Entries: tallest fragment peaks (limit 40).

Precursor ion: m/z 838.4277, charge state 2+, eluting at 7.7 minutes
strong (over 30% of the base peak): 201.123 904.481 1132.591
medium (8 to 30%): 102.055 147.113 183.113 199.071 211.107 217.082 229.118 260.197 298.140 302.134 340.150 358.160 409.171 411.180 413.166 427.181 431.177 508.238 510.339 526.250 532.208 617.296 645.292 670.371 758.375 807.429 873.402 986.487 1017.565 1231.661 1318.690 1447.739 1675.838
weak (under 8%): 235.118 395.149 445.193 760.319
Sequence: EVESVDLPHC(cam)HLIK [almost certain, 99%]
PTMs: carbamidomethylation on C10
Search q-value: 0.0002
Precursor neutral mass: 1674.841 Da
Order not shown by the fragments: E1-V2, H11-L12
Labelled peaks:
102.055 a1
147.113 y1
199.071 internal-ES-H2O
201.123 a2
211.107 b2-H2O
217.082 internal-ES
229.118 b2
235.118 internal-PH
260.197 y2
302.134 internal-SVD
340.150 b3-H2O
358.160 b3
395.149 internal-PHC(cam)
411.180 internal-C(cam)HL
427.181 b4-H2O
431.177 internal-ESVD
445.193 b4
510.339 y4
526.250 b5-H2O
532.208 internal-PHC(cam)H
645.292 internal-PHC(cam)HL
670.371 y5
758.375 internal-PHC(cam)HLI
807.429 y6
904.481 y7
1017.565 y8
1132.591 y9
1231.661 y10
1318.690 y11
1447.739 y12
1675.838 precursor

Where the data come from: The peptides come from proteins digested with trypsin. Instrument: Orbitrap Fusion Lumos.